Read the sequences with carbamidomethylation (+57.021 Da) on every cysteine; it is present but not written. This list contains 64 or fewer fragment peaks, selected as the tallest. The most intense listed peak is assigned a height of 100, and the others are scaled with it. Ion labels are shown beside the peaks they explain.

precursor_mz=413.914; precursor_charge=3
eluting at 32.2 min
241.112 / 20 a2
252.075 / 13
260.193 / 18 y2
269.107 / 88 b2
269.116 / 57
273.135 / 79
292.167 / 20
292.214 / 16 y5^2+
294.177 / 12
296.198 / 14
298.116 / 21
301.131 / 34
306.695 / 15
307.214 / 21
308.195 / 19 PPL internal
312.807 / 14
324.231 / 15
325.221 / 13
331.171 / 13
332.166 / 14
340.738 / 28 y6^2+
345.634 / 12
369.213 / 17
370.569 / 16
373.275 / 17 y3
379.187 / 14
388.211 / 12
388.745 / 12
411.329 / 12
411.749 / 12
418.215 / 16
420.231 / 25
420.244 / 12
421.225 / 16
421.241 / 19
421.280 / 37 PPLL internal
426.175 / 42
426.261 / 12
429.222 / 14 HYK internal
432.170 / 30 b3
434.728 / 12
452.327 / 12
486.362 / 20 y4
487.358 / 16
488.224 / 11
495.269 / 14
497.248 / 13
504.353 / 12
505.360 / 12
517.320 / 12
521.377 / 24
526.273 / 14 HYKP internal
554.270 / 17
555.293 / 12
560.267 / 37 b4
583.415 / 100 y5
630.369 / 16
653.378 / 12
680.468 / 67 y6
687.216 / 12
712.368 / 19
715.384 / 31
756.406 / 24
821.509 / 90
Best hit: MHYKPPLLLK - 0.99
Mods: none; Chemical formula: C60H98N14O12S; Theoretical neutral mass: 1238.7209 Da; Matched intensity: 35%; Bond coverage: 7 of 9; Protein match: PemK-family protein (CCNA_03255, A0A0H3CBX1); Organism: Caulobacter vibrioides; Measured neutral mass: 1238.720 Da; Residues the ladder does not order: M1-H2, L9-K10

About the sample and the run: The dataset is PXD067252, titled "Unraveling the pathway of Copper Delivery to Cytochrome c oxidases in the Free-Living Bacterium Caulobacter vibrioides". Sample species: Caulobacter vibrioides NA1000. The sample: strain: NA1000; material: whole cells. The protease here was trypsin. MS used: timsTOF Pro.